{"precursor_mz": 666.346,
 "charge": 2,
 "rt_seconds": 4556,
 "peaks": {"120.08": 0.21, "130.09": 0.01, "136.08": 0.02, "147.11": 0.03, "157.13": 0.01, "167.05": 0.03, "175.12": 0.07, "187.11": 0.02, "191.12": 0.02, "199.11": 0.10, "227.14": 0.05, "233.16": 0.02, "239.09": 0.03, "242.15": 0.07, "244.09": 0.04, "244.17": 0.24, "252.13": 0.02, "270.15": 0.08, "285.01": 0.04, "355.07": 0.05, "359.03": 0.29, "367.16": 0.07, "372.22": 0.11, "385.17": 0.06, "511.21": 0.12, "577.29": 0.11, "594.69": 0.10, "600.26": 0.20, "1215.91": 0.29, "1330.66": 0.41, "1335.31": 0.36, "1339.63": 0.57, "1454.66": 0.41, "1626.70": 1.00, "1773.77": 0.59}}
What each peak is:
mz,ion
147.11,y(1)+
244.17,y(2)+
199.11,b(2)+
270.15,b(3)+
385.17,b(4)+
600.26,b(7)+
130.09,y(1)-NH3+
227.14,y(2)-NH3+
252.13,b(3)-H2O+
367.16,b(4)-H2O+
511.21,b(6)-H2O+
242.15,a(3)+
Best match: [Formyl]-LGADSGALEFVPK
Confidence: fairly high, 90%
Other possibilities: n/a
Modifications: formylation on the N-terminus | Chemical formula: C60H94N14O20 | Matched intensity: 18% | Backbone bonds with an ion: 6 of 12 | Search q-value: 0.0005 | Order not shown by the fragments: L1-G2, S5-A7, L8-V11

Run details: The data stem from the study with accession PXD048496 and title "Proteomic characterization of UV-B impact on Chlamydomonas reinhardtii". The sample under study is from Chlamydomonas reinhardtii. Sample conditions: material: cells, membrane-enriched pellet; treatment: UV-B; time: 16 h; medium: High Salt Medium. Proteins were cut into peptides with trypsin. Note that the instrument was Q Exactive HF.